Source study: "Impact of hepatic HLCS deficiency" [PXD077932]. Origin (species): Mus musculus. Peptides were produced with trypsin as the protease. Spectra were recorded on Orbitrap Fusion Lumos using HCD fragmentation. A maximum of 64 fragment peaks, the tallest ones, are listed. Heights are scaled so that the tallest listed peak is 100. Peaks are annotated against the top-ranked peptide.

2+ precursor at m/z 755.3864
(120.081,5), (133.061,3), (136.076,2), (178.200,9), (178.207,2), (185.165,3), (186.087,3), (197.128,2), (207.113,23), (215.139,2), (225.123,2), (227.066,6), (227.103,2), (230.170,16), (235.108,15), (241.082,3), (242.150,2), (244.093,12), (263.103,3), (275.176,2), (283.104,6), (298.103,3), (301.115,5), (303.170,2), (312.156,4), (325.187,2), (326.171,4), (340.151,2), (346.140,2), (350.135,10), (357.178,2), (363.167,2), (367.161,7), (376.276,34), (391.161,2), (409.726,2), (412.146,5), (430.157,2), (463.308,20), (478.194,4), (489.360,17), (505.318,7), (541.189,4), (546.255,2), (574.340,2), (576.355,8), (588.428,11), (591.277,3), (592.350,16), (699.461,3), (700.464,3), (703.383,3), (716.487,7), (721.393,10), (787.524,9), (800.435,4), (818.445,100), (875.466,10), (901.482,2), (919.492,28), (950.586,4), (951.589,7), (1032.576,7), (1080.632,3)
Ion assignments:
| m/z | ion |
|---|---|
| 376.276 | y1 +K[TMT6plex] |
| 463.308 | y2 +S |
| 592.350 | y3 +E |
| 721.393 | y4 +E |
| 818.445 | y5 +P |
| 409.726 | y5^2 |
| 919.492 | y6 +T |
| 1032.576 | y7 +L |
| 235.108 | b2 +SF |
| 350.135 | b3 +D |
| 478.194 | b4 +Q |
| 591.277 | b5 +L |
| 574.340 | y3-18 |
| 703.383 | y4-18 |
| 800.435 | y5-18 |
| 901.482 | y6-18 |
| 207.113 | a2 |
| 197.128 | int. LT-18 |
| 215.139 | int. LT |
| 227.103 | int. PE |
| 242.150 | int. QL |
| 244.093 | int. DQ |
| 263.103 | int. FD |
| 357.178 | int. DQL |
| 391.161 | int. FDQ |
| 120.081 | immonium F |
| 230.170 | cleaved tag |
Suggested sequence: SFDQLTPEESK[TMT6plex]
Match probability: 99%
Formula: C63[13C]4H105N14[15N]O24
Calculated mass: 1508.7561 Da
Error: +1.4 ppm
Bond coverage: 9 of 10
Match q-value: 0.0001
From protein: Calumenin (Calu, O35887)
Measured neutral mass: 1508.758 Da
Residues whose order the peaks leave open: S1-F2